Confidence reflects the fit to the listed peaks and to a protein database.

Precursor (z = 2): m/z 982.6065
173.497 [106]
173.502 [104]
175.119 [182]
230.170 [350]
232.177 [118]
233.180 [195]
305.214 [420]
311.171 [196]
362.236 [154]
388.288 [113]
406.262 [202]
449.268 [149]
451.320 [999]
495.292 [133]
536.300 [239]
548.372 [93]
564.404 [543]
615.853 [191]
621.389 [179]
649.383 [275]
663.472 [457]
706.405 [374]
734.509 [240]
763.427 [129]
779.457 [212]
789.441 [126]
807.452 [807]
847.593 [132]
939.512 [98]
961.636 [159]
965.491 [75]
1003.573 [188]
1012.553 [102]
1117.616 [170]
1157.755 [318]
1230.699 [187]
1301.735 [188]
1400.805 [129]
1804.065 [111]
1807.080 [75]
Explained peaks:
* 451.320 = y1
* 564.404 = y2
* 663.472 = y3
* 734.509 = y4
* 847.593 = y5
* 961.636 = y6
* 1157.755 = y8
* 362.236 = b1
* 449.268 = b2
* 536.300 = b3
* 649.383 = b4
* 706.405 = b5
* 807.452 = b6
* 1003.573 = b8
* 1117.616 = b9
* 1230.699 = b10
* 1301.735 = b11
* 1400.805 = b12
* 621.389 = y9-NH3^2
* 789.441 = b6-H2O
* 779.457 = a6
* 311.171 = internal-PVN
* 495.292 = internal-PVNLA
* 305.214 = whole tag
Sequences that fit:
- [+304.2071]-GSSLGTPVNLAVLK[+304.2071] (very high, 99%)
Mods: a TMTpro tag on the N-terminus and a TMTpro tag on K14
Chemical formula: C76[13C]14H156N18[15N]4O25
Theoretical neutral mass: 1963.1963 Da
Error: +1.1 ppm
Bond coverage: 12 of 13
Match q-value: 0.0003
Source protein: Isoform Flip of Glutamate receptor 2 (Gria2, P19491-2)
Organism: Rattus norvegicus

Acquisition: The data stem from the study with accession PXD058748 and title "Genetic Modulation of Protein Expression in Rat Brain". Organism(s): Rattus norvegicus. Recorded for this sample: material: whole brain. The digesting enzyme was trypsin. Instrument and fragmentation method: Orbitrap Fusion, HCD.